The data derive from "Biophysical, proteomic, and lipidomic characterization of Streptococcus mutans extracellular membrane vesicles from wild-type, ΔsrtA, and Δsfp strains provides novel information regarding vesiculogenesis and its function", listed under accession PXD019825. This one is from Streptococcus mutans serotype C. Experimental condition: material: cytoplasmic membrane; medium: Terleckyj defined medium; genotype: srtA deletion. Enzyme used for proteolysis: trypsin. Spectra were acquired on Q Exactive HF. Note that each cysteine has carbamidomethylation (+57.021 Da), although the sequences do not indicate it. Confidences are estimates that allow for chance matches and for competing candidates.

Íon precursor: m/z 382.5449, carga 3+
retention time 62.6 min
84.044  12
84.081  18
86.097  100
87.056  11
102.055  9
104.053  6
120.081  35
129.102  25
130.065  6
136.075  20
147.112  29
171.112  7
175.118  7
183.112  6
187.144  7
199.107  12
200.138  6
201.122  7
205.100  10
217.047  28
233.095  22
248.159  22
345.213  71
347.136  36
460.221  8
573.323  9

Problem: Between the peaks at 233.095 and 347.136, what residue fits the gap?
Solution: The gap comes to 114.041. The residue that fits is asparagine (N), residue mass 114.043.

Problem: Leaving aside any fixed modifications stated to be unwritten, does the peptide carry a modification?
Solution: No, nothing to report.

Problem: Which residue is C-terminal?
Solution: Lysine, K.

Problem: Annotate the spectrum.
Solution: 147.112 y1 +K, 248.159 y2 +T, 345.213 y3 +P, 573.323 y5 +EV, 233.095 b2 +TM, 347.136 b3 +N, 460.221 b4 +L, 129.102 y1-H2O, 205.100 a2, 171.112 PT-CO internal, 199.107 PT internal, 84.044 E-H2O immonium, 84.081 K-NH3 immonium, 86.097 L/I immonium, 87.056 N immonium, 102.055 E immonium, 104.053 M immonium

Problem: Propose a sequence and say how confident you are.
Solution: TMNLLEVPTK
Posterior probability: 0.99

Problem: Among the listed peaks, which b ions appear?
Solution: b2, b3 and b4.